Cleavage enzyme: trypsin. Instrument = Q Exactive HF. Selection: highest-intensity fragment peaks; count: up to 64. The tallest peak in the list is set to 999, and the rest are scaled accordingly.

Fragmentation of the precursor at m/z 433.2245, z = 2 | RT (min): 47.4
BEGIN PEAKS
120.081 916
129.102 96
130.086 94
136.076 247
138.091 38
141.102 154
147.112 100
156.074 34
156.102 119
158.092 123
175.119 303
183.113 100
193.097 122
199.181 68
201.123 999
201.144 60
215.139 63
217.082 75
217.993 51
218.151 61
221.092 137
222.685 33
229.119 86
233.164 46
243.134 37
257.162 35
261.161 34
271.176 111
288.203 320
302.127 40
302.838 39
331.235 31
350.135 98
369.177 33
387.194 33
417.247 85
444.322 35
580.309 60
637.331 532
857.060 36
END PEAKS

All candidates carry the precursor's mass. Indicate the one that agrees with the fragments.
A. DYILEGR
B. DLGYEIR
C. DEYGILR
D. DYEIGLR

B, namely DLGYEIR. Looking at matched b and y ions, we get 1 for A, 6 for B, 2 for C and 2 for D.

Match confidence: almost certain
Ions assigned:
ion	m/z
y1	175.119
y2	288.203
y3	417.247
y4	580.309
y5	637.331
b2	229.119
y1-NH3	158.092
y2-NH3	271.176
a2	201.123
int GY-CO	193.097
int EI-CO	215.139
int GY	221.092
int EI	243.134
int GYE	350.135
immonium Y	136.076